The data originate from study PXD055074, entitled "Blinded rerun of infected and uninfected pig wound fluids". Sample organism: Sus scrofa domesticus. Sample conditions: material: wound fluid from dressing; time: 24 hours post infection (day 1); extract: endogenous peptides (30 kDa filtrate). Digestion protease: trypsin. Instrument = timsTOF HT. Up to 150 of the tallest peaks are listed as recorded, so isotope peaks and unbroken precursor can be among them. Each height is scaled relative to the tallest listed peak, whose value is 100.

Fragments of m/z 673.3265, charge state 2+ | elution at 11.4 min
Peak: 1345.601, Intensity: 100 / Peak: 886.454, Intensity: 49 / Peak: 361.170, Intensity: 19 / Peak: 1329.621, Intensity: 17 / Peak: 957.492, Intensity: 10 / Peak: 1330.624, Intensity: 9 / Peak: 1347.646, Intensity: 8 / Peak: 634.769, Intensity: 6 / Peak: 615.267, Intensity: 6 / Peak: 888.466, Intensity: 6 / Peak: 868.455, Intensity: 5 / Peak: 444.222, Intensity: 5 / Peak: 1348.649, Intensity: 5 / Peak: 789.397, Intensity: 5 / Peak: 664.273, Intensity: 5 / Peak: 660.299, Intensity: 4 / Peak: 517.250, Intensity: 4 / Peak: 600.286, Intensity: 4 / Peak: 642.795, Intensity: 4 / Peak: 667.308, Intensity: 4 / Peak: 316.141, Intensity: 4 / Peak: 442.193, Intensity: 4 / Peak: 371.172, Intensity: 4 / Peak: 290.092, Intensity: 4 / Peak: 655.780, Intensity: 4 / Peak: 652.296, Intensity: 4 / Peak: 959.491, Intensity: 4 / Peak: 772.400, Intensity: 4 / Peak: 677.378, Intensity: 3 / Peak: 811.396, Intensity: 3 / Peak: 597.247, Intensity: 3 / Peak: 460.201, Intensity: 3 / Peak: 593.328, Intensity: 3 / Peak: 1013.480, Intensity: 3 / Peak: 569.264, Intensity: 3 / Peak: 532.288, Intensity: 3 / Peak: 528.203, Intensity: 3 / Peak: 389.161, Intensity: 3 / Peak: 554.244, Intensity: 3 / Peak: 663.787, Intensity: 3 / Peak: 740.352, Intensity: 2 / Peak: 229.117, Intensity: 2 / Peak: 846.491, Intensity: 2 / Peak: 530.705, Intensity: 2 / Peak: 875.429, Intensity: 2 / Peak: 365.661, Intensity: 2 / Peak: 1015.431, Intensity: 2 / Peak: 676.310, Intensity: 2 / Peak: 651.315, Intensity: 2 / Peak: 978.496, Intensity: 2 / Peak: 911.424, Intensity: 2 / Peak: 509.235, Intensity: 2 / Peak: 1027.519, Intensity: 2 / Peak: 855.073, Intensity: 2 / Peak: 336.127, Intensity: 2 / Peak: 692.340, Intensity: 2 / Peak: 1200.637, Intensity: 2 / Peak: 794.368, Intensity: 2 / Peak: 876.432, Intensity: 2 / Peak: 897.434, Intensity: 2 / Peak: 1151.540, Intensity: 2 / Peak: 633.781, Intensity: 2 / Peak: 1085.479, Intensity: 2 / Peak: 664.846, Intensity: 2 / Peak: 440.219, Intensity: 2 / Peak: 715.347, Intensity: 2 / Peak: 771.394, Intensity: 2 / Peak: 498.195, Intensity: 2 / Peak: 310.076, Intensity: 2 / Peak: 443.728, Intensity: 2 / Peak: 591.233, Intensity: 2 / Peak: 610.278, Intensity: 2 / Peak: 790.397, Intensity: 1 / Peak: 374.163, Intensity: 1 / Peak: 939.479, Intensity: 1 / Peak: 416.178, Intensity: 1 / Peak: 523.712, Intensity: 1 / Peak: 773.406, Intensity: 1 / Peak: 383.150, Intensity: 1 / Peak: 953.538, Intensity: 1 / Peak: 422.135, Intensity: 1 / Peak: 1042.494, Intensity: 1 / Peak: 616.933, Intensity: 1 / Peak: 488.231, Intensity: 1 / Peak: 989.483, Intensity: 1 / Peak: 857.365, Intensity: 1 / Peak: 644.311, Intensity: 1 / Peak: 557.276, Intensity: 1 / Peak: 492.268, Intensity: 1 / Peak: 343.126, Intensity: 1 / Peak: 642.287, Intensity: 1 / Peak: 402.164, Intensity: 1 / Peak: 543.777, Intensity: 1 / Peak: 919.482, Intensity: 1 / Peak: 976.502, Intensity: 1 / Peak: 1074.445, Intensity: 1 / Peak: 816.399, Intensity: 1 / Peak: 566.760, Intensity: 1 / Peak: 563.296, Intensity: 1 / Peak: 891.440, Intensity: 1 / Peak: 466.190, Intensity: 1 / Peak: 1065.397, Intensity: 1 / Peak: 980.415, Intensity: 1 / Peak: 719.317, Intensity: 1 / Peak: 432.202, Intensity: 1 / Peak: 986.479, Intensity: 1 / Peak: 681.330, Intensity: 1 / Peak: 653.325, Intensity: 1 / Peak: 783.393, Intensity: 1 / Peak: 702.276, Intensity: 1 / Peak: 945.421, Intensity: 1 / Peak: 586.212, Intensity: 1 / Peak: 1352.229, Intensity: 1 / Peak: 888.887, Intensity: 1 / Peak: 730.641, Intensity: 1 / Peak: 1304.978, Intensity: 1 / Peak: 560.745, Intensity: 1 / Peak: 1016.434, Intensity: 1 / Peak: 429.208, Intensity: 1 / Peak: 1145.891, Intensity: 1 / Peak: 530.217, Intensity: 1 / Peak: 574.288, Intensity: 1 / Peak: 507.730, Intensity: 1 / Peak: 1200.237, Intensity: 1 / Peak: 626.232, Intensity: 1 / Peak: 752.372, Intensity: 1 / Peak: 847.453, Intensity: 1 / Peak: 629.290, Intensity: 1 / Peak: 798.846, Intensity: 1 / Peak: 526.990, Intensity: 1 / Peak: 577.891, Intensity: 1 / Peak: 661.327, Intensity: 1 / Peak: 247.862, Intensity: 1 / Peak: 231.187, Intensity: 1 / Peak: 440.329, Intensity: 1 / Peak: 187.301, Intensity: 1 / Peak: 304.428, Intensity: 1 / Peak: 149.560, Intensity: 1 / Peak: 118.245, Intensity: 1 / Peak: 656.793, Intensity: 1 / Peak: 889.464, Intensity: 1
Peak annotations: 563.296 y5, 692.340 y6, 789.397 y7, 886.454 y8, 443.728 y8^2, 957.492 y9, 290.092 b3, 389.161 b4, 460.201 b5, 771.394 y7-H2O, 868.455 y8-H2O, 939.479 y9-H2O, 442.193 b5-H2O, 361.170 a4, 790.397 y7 13C
Best match: SSDVAPPETDISK, probability 0.80
Observed mass: 1344.638 Da